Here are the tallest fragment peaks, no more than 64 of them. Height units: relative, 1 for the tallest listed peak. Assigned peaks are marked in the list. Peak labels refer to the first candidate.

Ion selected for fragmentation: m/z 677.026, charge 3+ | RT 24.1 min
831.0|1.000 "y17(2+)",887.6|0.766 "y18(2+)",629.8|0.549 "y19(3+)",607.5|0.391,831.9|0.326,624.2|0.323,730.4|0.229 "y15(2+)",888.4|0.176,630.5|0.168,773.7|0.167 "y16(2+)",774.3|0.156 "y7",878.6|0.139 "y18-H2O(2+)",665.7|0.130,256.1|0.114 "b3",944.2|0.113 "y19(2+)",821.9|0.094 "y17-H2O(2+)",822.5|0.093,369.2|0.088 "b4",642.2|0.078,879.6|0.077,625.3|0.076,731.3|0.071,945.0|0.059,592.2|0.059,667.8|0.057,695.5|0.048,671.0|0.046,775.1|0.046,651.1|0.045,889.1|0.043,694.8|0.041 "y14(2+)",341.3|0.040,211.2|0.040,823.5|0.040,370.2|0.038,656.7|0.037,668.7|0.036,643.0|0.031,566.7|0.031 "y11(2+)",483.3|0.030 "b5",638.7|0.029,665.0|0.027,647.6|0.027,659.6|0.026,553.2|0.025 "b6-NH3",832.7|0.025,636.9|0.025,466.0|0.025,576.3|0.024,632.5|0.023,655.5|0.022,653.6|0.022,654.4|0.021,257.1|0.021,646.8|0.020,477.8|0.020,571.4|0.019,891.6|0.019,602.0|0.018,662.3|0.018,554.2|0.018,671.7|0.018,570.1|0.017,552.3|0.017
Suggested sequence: AAILNSANAAAAN[Deamidated]TTAKPETK, probability 0.50; alternatively AAILNSAN[Deamidated]AAAANTTAKPETK, probability 0.35

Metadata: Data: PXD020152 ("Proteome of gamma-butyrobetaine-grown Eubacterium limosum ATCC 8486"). organism=Eubacterium limosum. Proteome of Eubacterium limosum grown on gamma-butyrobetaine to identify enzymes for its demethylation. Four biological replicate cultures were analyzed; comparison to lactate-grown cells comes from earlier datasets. Experimental condition: strain: ATCC 8486; genome: CP019962.1; material: cells; treatment: gamma-butyrobetaine as growth substrate; dose: 50 mM; medium: defined anaerobic low salt medium. Protease: trypsin. Mass spectrometer used: Orbitrap Fusion. Fragment tolerance: 0.5 m/z.